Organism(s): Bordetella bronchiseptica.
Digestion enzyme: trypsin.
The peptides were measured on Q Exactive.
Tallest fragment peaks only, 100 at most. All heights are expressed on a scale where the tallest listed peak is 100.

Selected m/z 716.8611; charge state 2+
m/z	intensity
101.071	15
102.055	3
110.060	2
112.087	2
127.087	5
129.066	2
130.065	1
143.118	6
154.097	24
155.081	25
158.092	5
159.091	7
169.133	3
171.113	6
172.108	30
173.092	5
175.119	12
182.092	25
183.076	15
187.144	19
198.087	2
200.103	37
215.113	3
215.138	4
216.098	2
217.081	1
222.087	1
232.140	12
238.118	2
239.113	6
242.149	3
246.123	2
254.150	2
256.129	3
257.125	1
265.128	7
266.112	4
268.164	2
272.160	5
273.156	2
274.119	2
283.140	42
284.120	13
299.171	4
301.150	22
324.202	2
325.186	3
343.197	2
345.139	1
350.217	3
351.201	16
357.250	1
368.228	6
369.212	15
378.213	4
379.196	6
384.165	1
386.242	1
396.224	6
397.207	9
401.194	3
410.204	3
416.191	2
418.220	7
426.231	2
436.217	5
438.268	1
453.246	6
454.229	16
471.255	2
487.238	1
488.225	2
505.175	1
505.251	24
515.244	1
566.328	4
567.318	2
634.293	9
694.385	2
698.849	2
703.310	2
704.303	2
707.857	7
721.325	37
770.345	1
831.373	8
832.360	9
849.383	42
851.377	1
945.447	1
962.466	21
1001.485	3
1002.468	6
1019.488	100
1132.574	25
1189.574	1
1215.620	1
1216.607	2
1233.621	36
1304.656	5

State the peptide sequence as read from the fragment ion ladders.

Precursor m/z = 716.8611, charge = 2+, neutral mass = 1431.708 Da.

Stepping through the y ions from the C-terminus, beginning from water plus a proton (19.018):
y1 175.119: +156.101 = R
y2 232.140: +57.021 = G
y3 418.220: +186.080 = W
y4 505.251: +87.031 = S
y5 634.293: +129.042 = E
y6 721.325: +87.032 = S
y7 849.383: +128.058 = Q
y8 962.466: +113.083 = L/I
y9 1019.488: +57.022 = G
y10 1132.574: +113.086 = L/I
y11 1233.621: +101.047 = T
y12 1304.656: +71.035 = A
Remainder from the last y ion to MH+: 128.06 = Q

Here is the b series, read from the N-terminus and starting from a proton (1.007):
b2 200.103: +199.096 = possibly A + Q (order not shown)
b3 301.150: +101.047 = T
b5 471.255: +170.105 = possibly A + V, or G + L/I (order not shown)

The match is the peptide QATIGLQSESWGR. Its calculated mass is 1431.711 Da. Note that the steps do not separate L from I.

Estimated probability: 0.99
Fragment ions: 101.071 a1+ | 102.055 Imm-E | 112.087 Imm-R-NH3 | 143.118 int IG-CO | 155.081 int AT-H2O | 158.092 y1-NH3+ | 159.091 Imm-W | 171.113 int IG | 172.108 a2+ | 173.092 int AT | 175.119 y1+ | 182.092 b2-H2O+ | 183.076 b2-NH3+ | 187.144 int TI-CO | 198.087 int QS-H2O | 200.103 b2+ | 215.113 y2-NH3+ | 215.138 int TI | 216.098 int QS | 217.081 int SE | 232.140 y2+ | 242.149 int LQ | 246.123 int SW-CO | 254.150 int TIG-H2O | 272.160 int TIG | 273.156 a3+ | 274.119 int SW | 283.140 b3-H2O+ | 284.120 b3-NH3+ | 299.171 int GLQ | 301.150 b3+ | 343.197 int ATIG | 345.139 int QSE | 396.224 b4-H2O+ | 397.207 b4-NH3+ | 401.194 y3-NH3+ | 416.191 y7-H2O++ | 418.220 y3+ | 453.246 b5-H2O+ | 454.229 b5-NH3+ | 471.255 b5+ | 487.238 y4-H2O+ | 488.225 y4-NH3+ | 505.251 y4+ | 566.328 b6-H2O+ | 567.318 b6-NH3+ | 634.293 y5+ | 694.385 b7-H2O+ | 703.310 y6-H2O+ | 704.303 y6-NH3+ | 707.857 p-H2O++ | 721.325 y6+ | 831.373 y7-H2O+ | 832.360 y7-NH3+ | 849.383 y7+ | 945.447 y8-NH3+ | 962.466 y8+ | 1001.485 y9-H2O+ | 1002.468 y9-NH3+ | 1019.488 y9+ | 1132.574 y10+ | 1215.620 y11-H2O+ | 1233.621 y11+ | 1304.656 y12+